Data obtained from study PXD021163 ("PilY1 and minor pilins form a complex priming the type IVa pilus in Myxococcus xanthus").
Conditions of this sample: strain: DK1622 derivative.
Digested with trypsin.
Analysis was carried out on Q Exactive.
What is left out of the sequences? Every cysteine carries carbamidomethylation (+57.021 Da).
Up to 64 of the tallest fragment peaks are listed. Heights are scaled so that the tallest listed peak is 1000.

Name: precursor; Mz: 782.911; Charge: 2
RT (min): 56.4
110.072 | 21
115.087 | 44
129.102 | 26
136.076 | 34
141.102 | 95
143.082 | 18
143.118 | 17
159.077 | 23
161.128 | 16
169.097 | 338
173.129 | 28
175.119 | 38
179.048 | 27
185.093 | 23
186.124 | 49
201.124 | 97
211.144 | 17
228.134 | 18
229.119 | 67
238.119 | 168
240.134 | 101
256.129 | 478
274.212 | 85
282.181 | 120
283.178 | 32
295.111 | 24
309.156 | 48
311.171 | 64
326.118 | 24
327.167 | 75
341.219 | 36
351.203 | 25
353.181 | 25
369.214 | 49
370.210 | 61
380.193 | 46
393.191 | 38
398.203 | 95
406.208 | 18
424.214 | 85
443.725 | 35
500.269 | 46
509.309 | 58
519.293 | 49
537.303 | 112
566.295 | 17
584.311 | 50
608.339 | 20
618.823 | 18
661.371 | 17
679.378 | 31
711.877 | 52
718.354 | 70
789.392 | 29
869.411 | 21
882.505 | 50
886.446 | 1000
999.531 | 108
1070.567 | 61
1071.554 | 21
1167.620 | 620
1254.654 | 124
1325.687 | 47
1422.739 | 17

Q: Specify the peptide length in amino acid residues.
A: Number of residues: 16.

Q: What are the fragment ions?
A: 175.12 -> y1 +R, 393.19 -> y3 +SM, 718.35 -> y6 +PVE, 789.39 -> y7 +A, 886.45 -> y8 +P, 443.73 -> y8^2, 999.53 -> y9 +L, 500.27 -> y9^2, 1070.57 -> y10 +A, 1167.62 -> y11 +P, 584.31 -> y11^2, 1254.65 -> y12 +S, 1325.69 -> y13 +A, 1422.74 -> y14 +P, 711.88 -> y14^2, 143.08 -> b2 +AA, 240.13 -> b3 +P, 311.17 -> b4 +A, 398.20 -> b5 +S, 566.30 -> b7 +PA, 679.38 -> b8 +L, 869.41 -> y8-NH3, 618.82 -> y12-H2O^2, 380.19 -> b5-H2O, 661.37 -> b8-H2O, 115.09 -> a2, 283.18 -> a4, 370.21 -> a5, 141.10 -> AP-CO internal, 159.08 -> AS internal, 169.10 -> AP internal, 185.09 -> SP internal, 201.12 -> VE-CO internal, 211.14 -> LP internal, 229.12 -> VE internal, 238.12 -> PAS-H2O internal, 256.13 -> PAS internal, 282.18 -> PAL internal, 327.17 -> APAS internal, 353.18 -> PASP internal, 369.21 -> SPAL internal, 537.30 -> PASPAL internal

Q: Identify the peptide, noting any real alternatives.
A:
1) AAPASPALPAPVESMR (very strong)

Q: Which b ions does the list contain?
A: b2, b3, b4, b5, b7 and b8.

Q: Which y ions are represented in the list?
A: y1, y3, y6, y7, y8, y9, y10, y11, y12, y13 and y14.

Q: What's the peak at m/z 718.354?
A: m/z: 718.354 | Ion: y6 | Description: the last 6 residues (PVESMR), charge 1+

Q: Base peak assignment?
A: m/z 886.446 corresponds to y8, i.e. the last 8 residues (PAPVESMR), charge 1+.